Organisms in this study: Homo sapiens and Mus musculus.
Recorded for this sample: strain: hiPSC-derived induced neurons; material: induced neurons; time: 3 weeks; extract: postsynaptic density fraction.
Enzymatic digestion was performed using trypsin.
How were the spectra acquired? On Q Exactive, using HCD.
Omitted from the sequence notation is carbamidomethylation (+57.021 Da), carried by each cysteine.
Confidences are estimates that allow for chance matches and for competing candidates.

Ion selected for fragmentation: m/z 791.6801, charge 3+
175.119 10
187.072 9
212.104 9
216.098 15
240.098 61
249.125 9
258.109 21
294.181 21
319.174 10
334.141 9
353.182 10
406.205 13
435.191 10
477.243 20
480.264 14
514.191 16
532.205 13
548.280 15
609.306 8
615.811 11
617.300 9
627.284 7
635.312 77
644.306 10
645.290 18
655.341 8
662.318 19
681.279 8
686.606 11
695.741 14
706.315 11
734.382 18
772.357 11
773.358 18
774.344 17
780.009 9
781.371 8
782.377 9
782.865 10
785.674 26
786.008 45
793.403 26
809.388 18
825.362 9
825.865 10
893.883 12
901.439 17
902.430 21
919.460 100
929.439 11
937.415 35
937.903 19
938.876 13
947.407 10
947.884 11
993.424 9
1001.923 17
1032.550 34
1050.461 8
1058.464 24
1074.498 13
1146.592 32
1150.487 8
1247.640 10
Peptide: [Acetyl]-SQLESHSDQNMHQAEEWFK
Probability: 0.85
Modifications: acetylation on the N-terminus
Calculated mass: 2372.0128 Da
Mass error: +2.4 ppm
Bonds covered: 10 of 18
Source protein: Neurofilament medium polypeptide (NEFM, P07197)
Location: 275-293
Organism: Homo sapiens
Neutral mass: 2372.018 Da
Interpreted peaks: {"b2-H2O": 240.098, "b2": 258.109, "y2": 294.181, "b3-H2O": 353.182, "y3": 480.264, "y4": 609.306, "b6-H2O": 706.315, "precursor-H2O^3": 785.674, "precursor-NH3^3": 786.008, "y6": 809.388, "y13^2": 825.362, "y13^2 13C": 825.865, "y14^2": 893.883, "y15^2": 937.415, "b16-NH3^2": 938.876, "y16-NH3^2": 993.424, "y16^2": 1001.923, "y17^2": 1058.464, "y8": 1074.498, "b10-H2O": 1150.487}